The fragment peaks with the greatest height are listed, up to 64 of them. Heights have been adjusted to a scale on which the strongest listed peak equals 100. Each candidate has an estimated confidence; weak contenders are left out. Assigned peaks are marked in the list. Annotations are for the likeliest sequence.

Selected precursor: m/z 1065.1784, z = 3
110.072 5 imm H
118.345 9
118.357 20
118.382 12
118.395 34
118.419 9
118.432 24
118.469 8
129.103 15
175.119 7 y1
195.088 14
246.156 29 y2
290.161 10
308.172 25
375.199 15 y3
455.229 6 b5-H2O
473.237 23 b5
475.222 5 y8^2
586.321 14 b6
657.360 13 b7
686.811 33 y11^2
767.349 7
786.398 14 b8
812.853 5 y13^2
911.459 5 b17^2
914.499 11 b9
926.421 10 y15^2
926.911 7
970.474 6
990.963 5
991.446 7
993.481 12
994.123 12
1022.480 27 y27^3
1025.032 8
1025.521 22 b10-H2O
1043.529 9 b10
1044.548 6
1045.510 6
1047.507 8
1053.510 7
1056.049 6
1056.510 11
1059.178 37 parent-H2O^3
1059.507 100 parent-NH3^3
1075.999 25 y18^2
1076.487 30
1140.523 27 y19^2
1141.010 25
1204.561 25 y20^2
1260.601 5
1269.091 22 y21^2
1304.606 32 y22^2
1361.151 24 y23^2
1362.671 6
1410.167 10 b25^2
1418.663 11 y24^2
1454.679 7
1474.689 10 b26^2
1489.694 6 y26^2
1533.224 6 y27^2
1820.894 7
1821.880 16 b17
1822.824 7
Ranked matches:
- KSAADLAEKEGLENIHDFFEESSRDEAR 99%
Modified residues: none
Calculated monoisotopic mass: 3192.4960 Da
Bonds covered: 16 of 27
Observed mass: 3192.513 Da
Residues the ladder does not order: G11-E13, N14-I15, H16-D17, F18-E20, E21-D25

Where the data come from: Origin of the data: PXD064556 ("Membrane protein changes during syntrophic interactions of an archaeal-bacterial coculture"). Species listed for the study: Nitratidesulfovibrio vulgaris str. Hildenborough and Methanococcus maripaludis S2. Experimental condition: treatment: monoculture; material: whole cells; medium: CCMA medium, anaerobic, 37 °C; time: stationary phase. Protease for the digest: trypsin. Which instrument and fragmentation? Orbitrap Exploris 480 and HCD.